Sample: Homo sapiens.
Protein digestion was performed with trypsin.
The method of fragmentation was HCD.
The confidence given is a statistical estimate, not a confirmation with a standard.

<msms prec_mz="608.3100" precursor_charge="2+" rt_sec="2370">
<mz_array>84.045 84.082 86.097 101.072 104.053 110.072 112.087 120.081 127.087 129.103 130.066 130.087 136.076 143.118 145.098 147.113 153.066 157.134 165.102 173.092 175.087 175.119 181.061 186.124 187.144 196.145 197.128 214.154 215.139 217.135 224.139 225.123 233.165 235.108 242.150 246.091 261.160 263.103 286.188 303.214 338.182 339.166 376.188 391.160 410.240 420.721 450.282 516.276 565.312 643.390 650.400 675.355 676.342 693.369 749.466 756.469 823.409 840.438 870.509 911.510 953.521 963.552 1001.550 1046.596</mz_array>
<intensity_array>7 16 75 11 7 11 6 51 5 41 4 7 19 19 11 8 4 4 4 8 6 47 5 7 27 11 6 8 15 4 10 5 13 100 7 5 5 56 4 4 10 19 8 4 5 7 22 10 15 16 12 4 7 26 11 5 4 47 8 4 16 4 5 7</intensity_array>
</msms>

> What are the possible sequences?
DFLFQDFKR (high, 99%)

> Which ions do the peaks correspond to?
Q-NH3 immonium 84.045; K-NH3 immonium 84.082; L/I immonium 86.097; Q immonium 101.072; R-NH3 immonium 112.087; F immonium 120.081; y1 175.119; int FL-CO 233.165; a2 235.108; int FL 261.160; b2 263.103; y2-NH3 286.188; y2 303.214; y5-H2O++ 338.182; b3 376.188; int FQD 391.160; y6++ 420.721; y3 450.282; y4 565.312; y5-H2O 675.355; y5-NH3 676.342; y5 693.369; y6-NH3 823.409; y6 840.438; y7 953.521